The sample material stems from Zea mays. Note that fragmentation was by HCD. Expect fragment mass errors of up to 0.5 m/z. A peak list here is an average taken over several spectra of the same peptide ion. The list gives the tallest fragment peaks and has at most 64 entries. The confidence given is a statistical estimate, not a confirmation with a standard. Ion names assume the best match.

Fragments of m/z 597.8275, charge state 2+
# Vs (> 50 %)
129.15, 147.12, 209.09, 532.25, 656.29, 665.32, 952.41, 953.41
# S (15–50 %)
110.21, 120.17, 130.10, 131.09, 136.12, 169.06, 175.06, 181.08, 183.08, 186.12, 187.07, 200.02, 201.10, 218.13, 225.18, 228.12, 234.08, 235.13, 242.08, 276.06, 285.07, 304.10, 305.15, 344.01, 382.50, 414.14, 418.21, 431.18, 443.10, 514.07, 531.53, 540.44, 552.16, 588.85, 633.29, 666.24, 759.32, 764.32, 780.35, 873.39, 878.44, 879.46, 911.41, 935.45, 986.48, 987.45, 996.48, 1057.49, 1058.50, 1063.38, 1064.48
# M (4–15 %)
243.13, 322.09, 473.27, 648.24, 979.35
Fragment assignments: 147.12 (y1 +K), 218.13 (y2 +A), 431.18 (y4 +NV), 873.39 (y8), 986.48 (y9 +I), 1057.49 (y10 +A), 209.09 (b2 +HA), 322.09 (b3 +I), 552.16 (b5 +DD), 665.32 (b6 +L), 764.32 (b7 +V), 878.44 (b8 +N), 129.15 (y1-18), 304.10 (b3-18), 181.08 (a2), 588.85 (parent-18^2+), 666.24 (b6 13C), 879.46 (b8 13C), 987.45 (y9 13C), 1058.50 (y10 13C)
Ranking:
1. HAIDDLVNVAK - 0.99
PTMs: none
Molecular formula: C52H87N15O17
Explained intensity: 37%
Bonds covered: 9 of 10
Stretches of unproven order: none